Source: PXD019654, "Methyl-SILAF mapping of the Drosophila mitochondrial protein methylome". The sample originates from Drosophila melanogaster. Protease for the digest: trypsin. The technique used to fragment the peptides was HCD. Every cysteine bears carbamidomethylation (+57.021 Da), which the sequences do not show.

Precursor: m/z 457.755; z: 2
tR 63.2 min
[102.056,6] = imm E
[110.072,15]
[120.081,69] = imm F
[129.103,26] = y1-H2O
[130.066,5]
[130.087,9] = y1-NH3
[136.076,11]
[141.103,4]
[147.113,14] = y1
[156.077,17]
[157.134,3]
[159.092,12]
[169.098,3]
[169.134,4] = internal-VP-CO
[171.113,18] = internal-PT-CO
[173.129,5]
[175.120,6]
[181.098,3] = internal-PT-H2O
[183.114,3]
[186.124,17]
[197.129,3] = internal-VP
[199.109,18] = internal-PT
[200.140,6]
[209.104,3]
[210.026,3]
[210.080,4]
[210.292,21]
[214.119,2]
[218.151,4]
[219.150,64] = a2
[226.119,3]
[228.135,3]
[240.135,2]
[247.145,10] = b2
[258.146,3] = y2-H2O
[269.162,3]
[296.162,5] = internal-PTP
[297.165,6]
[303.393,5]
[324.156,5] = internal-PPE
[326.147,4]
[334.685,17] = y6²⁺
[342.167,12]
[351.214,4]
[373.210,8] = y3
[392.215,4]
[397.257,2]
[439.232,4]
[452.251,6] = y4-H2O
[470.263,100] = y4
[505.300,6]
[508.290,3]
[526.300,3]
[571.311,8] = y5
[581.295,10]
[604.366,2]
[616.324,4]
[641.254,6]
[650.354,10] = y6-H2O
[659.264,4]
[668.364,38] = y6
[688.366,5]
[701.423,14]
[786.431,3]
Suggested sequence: FVPTPPEK - very high, 99%
PTMs: none
Elemental formula: C44H67N9O12
Calculated monoisotopic mass: 913.4909 Da
Species: Drosophila melanogaster
Stretches of unproven order: F1-V2, P6-E7